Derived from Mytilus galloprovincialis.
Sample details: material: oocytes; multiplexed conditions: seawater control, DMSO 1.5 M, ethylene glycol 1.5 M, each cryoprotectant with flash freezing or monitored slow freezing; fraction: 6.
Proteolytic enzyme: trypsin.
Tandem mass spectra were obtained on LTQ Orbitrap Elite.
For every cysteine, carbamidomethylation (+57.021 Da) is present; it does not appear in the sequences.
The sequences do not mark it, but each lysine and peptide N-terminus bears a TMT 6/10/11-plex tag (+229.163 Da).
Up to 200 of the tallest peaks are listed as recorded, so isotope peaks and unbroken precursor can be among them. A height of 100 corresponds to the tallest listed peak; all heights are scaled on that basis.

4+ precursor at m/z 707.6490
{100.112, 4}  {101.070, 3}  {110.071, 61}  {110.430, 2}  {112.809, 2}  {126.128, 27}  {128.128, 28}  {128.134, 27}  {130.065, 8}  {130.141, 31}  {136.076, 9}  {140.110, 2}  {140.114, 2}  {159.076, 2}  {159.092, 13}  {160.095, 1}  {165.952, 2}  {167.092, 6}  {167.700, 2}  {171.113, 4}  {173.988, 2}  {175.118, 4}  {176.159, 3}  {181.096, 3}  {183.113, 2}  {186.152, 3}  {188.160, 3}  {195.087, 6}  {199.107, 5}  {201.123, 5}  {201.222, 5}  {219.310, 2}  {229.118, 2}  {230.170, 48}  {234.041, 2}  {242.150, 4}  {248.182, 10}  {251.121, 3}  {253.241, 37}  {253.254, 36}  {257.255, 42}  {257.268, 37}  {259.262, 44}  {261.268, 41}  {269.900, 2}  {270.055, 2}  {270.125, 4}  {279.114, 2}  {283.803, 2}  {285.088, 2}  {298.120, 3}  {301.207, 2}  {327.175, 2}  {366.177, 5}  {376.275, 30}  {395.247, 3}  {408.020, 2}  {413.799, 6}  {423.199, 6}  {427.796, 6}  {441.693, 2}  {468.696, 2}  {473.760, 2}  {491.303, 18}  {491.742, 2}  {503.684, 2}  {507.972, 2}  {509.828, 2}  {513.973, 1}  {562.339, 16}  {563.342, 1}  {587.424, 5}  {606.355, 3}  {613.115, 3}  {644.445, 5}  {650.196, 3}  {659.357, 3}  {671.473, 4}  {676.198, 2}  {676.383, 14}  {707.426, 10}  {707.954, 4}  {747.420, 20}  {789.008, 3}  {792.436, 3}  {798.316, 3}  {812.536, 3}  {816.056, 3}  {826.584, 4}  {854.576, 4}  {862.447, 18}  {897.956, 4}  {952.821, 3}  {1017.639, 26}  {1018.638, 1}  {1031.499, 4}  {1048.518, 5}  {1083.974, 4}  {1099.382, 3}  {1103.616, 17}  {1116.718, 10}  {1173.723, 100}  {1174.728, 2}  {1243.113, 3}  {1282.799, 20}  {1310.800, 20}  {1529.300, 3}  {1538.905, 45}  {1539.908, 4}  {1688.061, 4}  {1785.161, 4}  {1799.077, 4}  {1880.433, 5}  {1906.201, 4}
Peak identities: 376.275 y1, 491.303 y2, 562.339 y3, 676.383 y4, 747.420 y5, 862.447 y6, 1048.518 y7, 587.424 b1, 644.445 b2, 854.576 b4, 427.796 b4^2+, 1017.639 b5, 1116.718 b6, 1173.723 b7, 1310.800 b8, 1538.905 b10, 659.357 y4-NH3, 1031.499 y7-NH3, 826.584 a4, 1282.799 a8, 167.092 internal-GH-CO, 195.087 internal-GH, 201.123 internal-LD-CO, 229.118 internal-LD, 242.150 internal-IQ, 366.177 internal-HLD, 423.199 internal-GHLD, 101.070 imm. Q, 110.071 imm. H, 136.076 imm. Y, 159.092 imm. W, 230.170 intact tag, 126.128 reporter ion, 128.128 reporter ion, 128.134 reporter ion, 130.141 reporter ion, 160.095 imm. W isotope, 563.342 y3 isotope, 1018.638 b5 isotope, 1174.728 b7 isotope, 1539.908 b10 isotope
Candidate sequences: {"KGPIYVGHLDIQWDANADK": "99%"}
Mods: only the fixed ones
Chemical formula: C121[13C]12H206N29[15N]3O35
Explained intensity: 59%
Measured neutral mass: 2826.567 Da
Order taken from the database: P3-I4, L9-D10, I11-Q12